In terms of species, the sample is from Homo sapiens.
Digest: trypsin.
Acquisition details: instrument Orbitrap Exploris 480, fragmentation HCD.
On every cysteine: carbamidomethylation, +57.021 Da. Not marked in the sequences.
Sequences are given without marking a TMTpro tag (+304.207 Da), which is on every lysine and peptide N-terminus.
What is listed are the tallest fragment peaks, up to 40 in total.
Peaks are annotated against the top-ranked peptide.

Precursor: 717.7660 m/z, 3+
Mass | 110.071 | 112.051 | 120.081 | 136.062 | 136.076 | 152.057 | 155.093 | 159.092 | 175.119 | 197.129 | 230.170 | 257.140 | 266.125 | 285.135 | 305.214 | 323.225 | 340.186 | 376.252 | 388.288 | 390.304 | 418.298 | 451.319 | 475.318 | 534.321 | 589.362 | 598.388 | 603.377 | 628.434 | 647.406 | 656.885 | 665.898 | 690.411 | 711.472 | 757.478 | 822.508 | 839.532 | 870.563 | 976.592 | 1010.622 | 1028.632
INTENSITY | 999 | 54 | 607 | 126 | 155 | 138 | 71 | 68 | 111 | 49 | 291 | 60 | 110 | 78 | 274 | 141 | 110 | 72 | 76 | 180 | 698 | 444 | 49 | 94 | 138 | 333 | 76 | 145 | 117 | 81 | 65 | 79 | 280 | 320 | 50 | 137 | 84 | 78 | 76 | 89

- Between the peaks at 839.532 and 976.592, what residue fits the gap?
  The difference is 137.060, which corresponds to histidine (H), residue mass 137.059.

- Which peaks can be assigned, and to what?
  451.319 y1; 598.388 y2; 711.472 y3; 839.532 y4; 976.592 y5; 418.298 b1; 628.434 b3; 757.478 b4; 870.563 b5; 1028.632 b7; 656.885 b9 2+; 822.508 y4-NH3; 1010.622 b7-H2O; 390.304 a1; 257.140 int(FH-CO); 266.125 int(HQ); 285.135 int(FH); 340.186 int(PLE); 110.071 imm(H); 120.081 imm(F); 305.214 whole tag

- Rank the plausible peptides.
  1) LPLELGTFHQLFK [99%]

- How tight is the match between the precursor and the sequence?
  Using the theoretical m/z of 717.7656, one obtains an error of +0.6 ppm.